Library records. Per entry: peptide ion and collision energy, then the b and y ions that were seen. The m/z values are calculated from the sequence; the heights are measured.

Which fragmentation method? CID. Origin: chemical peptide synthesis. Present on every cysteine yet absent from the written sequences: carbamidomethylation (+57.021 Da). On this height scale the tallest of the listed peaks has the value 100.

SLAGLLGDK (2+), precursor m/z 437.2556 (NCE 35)
201.123 = 28 (b2)
272.160 = 7 (b3)
319.161 = 6 (y3)
329.182 = 1 (b4)
337.198 = 4 (y7^2)
393.740 = 1 (y8^2)
432.245 = 4 (y4)
545.329 = 3 (y5)
555.350 = 3 (b6)
602.351 = 20 (y6)
673.388 = 100 (y7)
727.398 = 1 (b8)

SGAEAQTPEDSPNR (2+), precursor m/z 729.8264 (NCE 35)
345.140 = 5 (b4)
386.215 = 9 (y3)
416.178 = 8 (b5)
473.247 = 20 (y4)
544.236 = 12 (b6)
557.760 = 2 (y10^2)
588.274 = 6 (y5)
622.281 = 3 (y11^2)
645.284 = 29 (b7)
657.800 = 3 (y12^2)
717.316 = 2 (y6)
814.369 = 100 (y7)
871.379 = 3 (b9)
915.417 = 56 (y8)
986.406 = 11 (b10)
1043.475 = 20 (y9)
1073.438 = 6 (b11)
1114.512 = 15 (y10)
1284.534 = 1 (b13)

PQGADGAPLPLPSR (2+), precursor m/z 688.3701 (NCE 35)
226.119 = 9 (b2)
283.140 = 4 (b3)
354.177 = 8 (b4)
359.204 = 23 (y3)
469.204 = 44 (b5)
472.288 = 3 (y4)
526.226 = 2 (b6)
569.341 = 43 (y5)
597.263 = 19 (b7)
639.844 = 4 (y13^2)
682.425 = 2 (y6)
779.477 = 100 (y7)
807.400 = 15 (b9)
850.515 = 7 (y8)
904.452 = 1 (b10)
907.536 = 57 (y9)
1017.536 = 20 (b11)
1022.563 = 15 (y10)
1093.600 = 4 (y11)
1150.621 = 40 (y12)
1201.621 = 1 (b13)

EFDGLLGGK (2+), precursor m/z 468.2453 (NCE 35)
147.113 = 1 (y1)
204.134 = 6 (y2)
261.156 = 76 (y3)
277.118 = 2 (b2)
330.190 = 5 (y7^2)
374.240 = 100 (y4)
487.324 = 6 (y5)
544.345 = 93 (y6)
659.372 = 21 (y7)

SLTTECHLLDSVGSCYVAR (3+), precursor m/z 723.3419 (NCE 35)
246.156 = 6 (y2)
334.663 = 1 (y5^2)
345.224 = 5 (y3)
406.690 = 4 (y7^2)
456.224 = 2 (y8^2)
471.721 = 1 (b8^2)
499.740 = 3 (y9^2)
508.288 = 8 (y4)
528.263 = 3 (b9^2)
532.261 = 2 (b5)
557.253 = 3 (y10^2)
585.777 = 5 (b10^2)
613.795 = 4 (y11^2)
629.293 = 14 (b11^2)
668.318 = 10 (y5)
670.337 = 40 (y12^2)
678.827 = 27 (b12^2)
692.292 = 3 (b6)
707.338 = 14 (b13^2)
750.854 = 3 (b14^2)
755.350 = 17 (y6)
812.372 = 100 (y7)
818.882 = 2 (y14^2)
829.351 = 2 (b7)
830.869 = 3 (b15^2)
883.403 = 4 (y15^2)
911.440 = 2 (y8)
912.401 = 4 (b16^2)
933.927 = 3 (y16^2)
942.435 = 2 (b8)
961.935 = 17 (b17^2)
984.451 = 13 (y17^2)
997.453 = 7 (b18^2)
998.472 = 6 (y9)
1055.519 = 4 (b9)
1113.499 = 4 (y10)
1170.546 = 3 (b10)
1257.578 = 2 (b11)
1356.646 = 2 (b12)